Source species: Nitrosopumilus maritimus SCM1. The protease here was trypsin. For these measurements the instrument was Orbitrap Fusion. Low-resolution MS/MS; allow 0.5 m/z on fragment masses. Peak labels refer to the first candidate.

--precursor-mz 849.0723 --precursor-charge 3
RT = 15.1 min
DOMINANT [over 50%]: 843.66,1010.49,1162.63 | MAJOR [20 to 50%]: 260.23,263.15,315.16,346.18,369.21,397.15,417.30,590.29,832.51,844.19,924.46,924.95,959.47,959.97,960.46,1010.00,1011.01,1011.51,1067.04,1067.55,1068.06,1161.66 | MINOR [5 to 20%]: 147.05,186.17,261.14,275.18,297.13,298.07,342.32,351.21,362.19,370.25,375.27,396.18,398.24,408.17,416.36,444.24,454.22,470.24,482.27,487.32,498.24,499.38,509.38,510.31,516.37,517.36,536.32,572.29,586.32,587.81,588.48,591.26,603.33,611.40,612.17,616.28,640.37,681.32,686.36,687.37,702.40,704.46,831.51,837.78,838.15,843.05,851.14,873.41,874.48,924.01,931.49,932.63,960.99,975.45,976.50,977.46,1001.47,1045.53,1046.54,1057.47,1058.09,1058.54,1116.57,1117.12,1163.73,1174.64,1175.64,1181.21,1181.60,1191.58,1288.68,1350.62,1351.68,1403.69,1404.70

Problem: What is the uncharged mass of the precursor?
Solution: Neutral mass: 2544.195 Da; formula: (m/z − 1.00728) × 3.

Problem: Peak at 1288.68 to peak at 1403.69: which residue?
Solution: Taking the difference yields 115.01, in agreement with aspartate (D), residue mass 115.03.

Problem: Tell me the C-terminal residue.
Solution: Lysine, K.

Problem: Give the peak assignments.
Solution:
m/z 147.05: y1 +K
m/z 275.18: y2 +Q
m/z 346.18: y3 +A
m/z 417.30: y4 +A
m/z 516.37: y5 +V
m/z 874.48: y8 +DKD
m/z 931.49: y9 +G
m/z 1045.53: y10 +N
m/z 1174.64: y11 +E
m/z 1288.68: y12 +N
m/z 1403.69: y13 +D
m/z 702.40: y13²⁺
m/z 873.41: y16²⁺ +ENV
m/z 924.01: y17²⁺ +T
m/z 959.47: y18²⁺ +A
m/z 640.37: y18³⁺
m/z 1010.00: y19²⁺ +T
m/z 186.17: b2 +QG
m/z 315.16: b3 +E
m/z 686.36: b13²⁺
m/z 297.13: b3-H2O
m/z 396.18: b4-H2O
m/z 397.15: b4-NH3
m/z 509.38: b5-H2O
m/z 681.32: b7-H2O
m/z 398.24: b4-NH3 13C
m/z 1404.70: y13 13C

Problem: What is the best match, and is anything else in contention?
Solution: QGEVLTATENVDNENGDKDVAAQK
Chance of being right: 99%